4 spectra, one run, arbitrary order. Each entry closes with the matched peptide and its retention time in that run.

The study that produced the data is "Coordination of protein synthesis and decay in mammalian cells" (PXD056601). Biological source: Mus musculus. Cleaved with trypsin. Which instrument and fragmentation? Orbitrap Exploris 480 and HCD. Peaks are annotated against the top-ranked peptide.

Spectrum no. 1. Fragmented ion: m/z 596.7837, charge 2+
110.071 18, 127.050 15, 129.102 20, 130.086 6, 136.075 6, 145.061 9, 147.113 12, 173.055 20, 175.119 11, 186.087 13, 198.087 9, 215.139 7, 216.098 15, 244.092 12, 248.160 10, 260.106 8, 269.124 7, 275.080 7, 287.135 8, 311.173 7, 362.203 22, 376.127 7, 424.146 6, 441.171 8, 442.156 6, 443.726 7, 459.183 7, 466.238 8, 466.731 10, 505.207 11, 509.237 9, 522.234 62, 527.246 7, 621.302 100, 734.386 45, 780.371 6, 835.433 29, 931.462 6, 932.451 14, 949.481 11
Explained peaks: {"129.102": "y1-H2O+", "130.086": "y1-NH3+", "145.061": "a2+", "147.113": "y1+", "173.055": "b2+", "186.087": "int AN", "215.139": "int TI", "216.098": "a3+", "244.092": "b3+", "248.160": "y2+", "260.106": "int VC(cam)", "269.124": "int ANT-H2O", "275.080": "int C(cam)N", "287.135": "int ANT", "362.203": "y3+", "376.127": "int C(cam)NT", "441.171": "b5-H2O+", "442.156": "b5-NH3+", "459.183": "b5+", "466.238": "y8-H2O++", "466.731": "y8-NH3++", "505.207": "y4-NH3+", "522.234": "y4+", "621.302": "y5+", "734.386": "y6+", "835.433": "y7+", "931.462": "y8-H2O+", "932.451": "y8-NH3+", "949.481": "y8+"}
Candidate: GDANTIVC(cam)NTK - firm, 99%
tR = 48.5 min

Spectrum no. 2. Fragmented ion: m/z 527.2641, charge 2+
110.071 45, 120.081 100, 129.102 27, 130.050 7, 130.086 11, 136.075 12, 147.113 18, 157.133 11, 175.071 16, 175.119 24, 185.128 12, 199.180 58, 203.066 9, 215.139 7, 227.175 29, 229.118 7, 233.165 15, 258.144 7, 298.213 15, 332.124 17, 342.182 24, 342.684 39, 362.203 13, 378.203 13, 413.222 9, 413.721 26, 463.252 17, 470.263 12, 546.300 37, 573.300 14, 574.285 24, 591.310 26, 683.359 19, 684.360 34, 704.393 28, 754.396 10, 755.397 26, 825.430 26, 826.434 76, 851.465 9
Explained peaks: {"120.081": "imm. F", "129.102": "y1-H2O+", "130.086": "y1-NH3+", "147.113": "y1+", "175.071": "a2+", "203.066": "b2+", "258.144": "y2-NH3+", "332.124": "b3-H2O+", "362.203": "y3+", "463.252": "y4+", "573.300": "y5-H2O+", "574.285": "y5-NH3+", "591.310": "y5+", "704.393": "y6+", "851.465": "y7+"}
Candidate: DSFIQTSQK - firm, 99%
tR = 58.8 min

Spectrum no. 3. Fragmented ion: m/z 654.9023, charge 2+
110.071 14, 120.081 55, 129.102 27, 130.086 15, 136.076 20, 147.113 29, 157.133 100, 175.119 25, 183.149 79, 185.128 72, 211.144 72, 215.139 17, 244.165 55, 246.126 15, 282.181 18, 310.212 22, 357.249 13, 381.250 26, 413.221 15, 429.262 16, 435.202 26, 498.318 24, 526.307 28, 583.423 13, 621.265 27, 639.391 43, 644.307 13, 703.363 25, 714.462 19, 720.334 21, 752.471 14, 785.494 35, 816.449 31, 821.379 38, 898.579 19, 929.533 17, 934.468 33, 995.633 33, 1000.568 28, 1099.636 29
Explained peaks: {"129.102": "y1-H2O+", "130.086": "y1-NH3+", "147.113": "y1+", "157.133": "a2+", "185.128": "b2+", "244.165": "y2+", "282.181": "int PLA", "357.249": "y3+", "413.221": "int PLAM", "498.318": "y9++", "526.307": "int PLAML", "583.423": "y5+", "639.391": "int PLAMLL", "714.462": "y6+", "785.494": "y7+", "898.579": "y8+", "995.633": "y9+"}
Candidate: ALEPLAMLLLPK - firm, 99%
tR = 131.6 min

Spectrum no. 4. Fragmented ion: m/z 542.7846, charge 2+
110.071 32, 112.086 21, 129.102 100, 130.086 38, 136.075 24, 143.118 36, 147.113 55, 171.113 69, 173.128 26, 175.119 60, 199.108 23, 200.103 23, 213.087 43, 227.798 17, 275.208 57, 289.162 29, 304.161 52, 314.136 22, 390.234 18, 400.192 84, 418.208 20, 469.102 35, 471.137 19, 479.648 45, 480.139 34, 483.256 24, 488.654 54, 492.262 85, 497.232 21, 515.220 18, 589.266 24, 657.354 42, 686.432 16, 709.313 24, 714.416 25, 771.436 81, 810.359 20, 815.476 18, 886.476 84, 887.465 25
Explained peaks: {"129.102": "y1-H2O+", "130.086": "y1-NH3+", "147.113": "y1+", "171.113": "a2+", "199.108": "b2+", "275.208": "y2+", "314.136": "b3+", "390.234": "y3+", "483.256": "y9-H2O++", "492.262": "y9++", "714.416": "y6+", "771.436": "y7+", "810.359": "b8+"}
Candidate: TPN(deam)GPNIDKK - firm, 99%
tR = 36.2 min